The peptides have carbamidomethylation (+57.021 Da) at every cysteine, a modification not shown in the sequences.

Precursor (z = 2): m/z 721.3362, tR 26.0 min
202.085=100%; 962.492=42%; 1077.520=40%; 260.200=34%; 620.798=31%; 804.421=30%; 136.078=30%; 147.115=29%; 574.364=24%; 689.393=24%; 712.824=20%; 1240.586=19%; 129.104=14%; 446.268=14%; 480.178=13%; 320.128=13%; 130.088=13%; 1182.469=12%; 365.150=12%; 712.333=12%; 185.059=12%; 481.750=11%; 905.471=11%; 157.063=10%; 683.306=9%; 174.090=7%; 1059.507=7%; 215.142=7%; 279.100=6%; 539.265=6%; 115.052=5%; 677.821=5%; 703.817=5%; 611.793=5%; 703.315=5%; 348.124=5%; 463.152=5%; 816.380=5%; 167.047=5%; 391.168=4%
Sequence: SNYDGTN[Deamidated]DKGEIK (confidence 0.99)
Modified residues: deamidation on N7 | Molecular formula: C59H92N16O26 | Calculated mass: 1440.6369 Da | Precursor error: +14.5 ppm | Matched intensity: 90% | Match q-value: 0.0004 | Protein: Extracellular electron transfer flavoprotein PplA (pplA, A0AAW9K6Z1) | Observed mass: 1440.658 Da | Residues whose order the peaks leave open: G10-E11
Fragment annotation:
y1-H2O	129.104
y1-NH3	130.088
Y immonium	136.078
y1	147.115
a2	174.090
b2-NH3	185.059
b2	202.085
y2	260.200
internal YD	279.100
b3-NH3	348.124
b3	365.150
y4	446.268
b4-NH3	463.152
b4	480.178
y9(2+)	481.750
y10(2+)	539.265
y5	574.364
y11-H2O(2+)	611.793
y11(2+)	620.798
y12(2+)	677.821
y6	689.393
p-H2O(2+)	712.333
p-NH3(2+)	712.824
y7	804.421
y8	905.471
y9	962.492
y10-H2O	1059.507
y10	1077.520
b11	1182.469
y11	1240.586

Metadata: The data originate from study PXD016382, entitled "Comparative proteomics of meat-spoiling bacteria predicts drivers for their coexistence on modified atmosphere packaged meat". Sample conditions: material: bacterial cells; medium: meat simulation medium; time: exponential growth phase. Protease for the digest: trypsin. Instrument = Q Exactive HF-X; fragmentation = HCD.